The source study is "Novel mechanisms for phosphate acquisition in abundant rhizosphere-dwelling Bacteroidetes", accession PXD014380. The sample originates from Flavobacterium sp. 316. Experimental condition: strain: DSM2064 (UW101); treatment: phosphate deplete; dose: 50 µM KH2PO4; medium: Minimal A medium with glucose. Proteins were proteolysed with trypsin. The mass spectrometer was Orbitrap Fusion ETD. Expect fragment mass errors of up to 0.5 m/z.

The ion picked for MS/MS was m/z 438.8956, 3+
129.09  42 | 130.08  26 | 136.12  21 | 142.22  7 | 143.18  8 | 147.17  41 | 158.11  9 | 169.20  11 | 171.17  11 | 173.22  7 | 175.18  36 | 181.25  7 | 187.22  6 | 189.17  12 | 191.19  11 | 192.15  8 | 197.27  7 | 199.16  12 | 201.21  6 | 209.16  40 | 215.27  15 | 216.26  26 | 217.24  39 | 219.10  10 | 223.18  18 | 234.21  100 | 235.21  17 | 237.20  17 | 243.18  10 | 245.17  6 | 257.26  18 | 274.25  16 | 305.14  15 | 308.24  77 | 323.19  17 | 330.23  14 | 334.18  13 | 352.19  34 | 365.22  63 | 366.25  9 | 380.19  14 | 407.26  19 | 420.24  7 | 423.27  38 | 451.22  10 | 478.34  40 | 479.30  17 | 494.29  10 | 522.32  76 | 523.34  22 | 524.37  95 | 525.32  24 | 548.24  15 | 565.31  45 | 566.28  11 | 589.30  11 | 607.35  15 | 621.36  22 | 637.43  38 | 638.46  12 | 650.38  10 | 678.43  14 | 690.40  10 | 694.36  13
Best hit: VAHVDVSEIMSK
Probability correct: 99%
Elemental formula: C56H95N15O19S; Theoretical neutral mass: 1313.6649 Da; Cleavages seen: 10 of 11
Ions assigned:
- 129.09: y1-18
- 143.18: a2
- 147.17: y1
- 171.17: b2
- 234.21: y2
- 308.24: b3
- 365.22: y3
- 366.25: y3 isotope
- 407.26: b4
- 478.34: y4
- 479.30: y4 isotope
- 494.29: a5
- 522.32: b5
- 523.34: b5 isotope
- 607.35: y5
- 621.36: b6
- 690.40: b7-18
- 694.36: y6